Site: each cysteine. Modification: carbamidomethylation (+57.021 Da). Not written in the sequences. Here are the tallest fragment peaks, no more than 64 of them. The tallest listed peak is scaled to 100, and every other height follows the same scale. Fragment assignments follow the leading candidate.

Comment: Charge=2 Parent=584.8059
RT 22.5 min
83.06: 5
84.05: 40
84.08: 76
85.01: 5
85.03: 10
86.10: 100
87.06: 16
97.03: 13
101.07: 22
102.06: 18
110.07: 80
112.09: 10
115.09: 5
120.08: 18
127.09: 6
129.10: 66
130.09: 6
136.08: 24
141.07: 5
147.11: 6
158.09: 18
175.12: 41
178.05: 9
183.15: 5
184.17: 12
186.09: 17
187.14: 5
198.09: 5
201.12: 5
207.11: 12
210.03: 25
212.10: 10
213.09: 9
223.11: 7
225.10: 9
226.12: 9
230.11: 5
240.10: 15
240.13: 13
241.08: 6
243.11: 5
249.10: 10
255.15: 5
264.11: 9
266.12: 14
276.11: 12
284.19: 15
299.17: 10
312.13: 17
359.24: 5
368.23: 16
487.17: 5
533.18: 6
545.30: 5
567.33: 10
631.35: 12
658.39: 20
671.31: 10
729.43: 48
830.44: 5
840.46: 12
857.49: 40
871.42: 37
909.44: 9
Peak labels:
y1	175.12
y3	359.24
y5	545.30
y6	658.39
y7	729.43
y8	857.49
b3	312.13
y1-NH3	158.09
y8-NH3	840.46
imm Q-NH3	84.05
imm L/I	86.10
imm Q	101.07
imm H	110.07
imm R-NH3	112.09
Peptide: SSHQAIGQ[+0.9840]LAR
Conf.: 0.95
Close rivals: nothing close
Mods: deamidation on Q8
Calculated mass: 1167.5996 Da
Precursor mass error: -2.0 ppm
Intensity explained: 42%
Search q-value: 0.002
Observed mass: 1167.597 Da
Residues whose order the peaks leave open: S1-H3, G7-Q8, L9-A10

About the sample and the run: The peptides come from proteins digested with trypsin. Instrument: Q Exactive HF (fragmentation by HCD).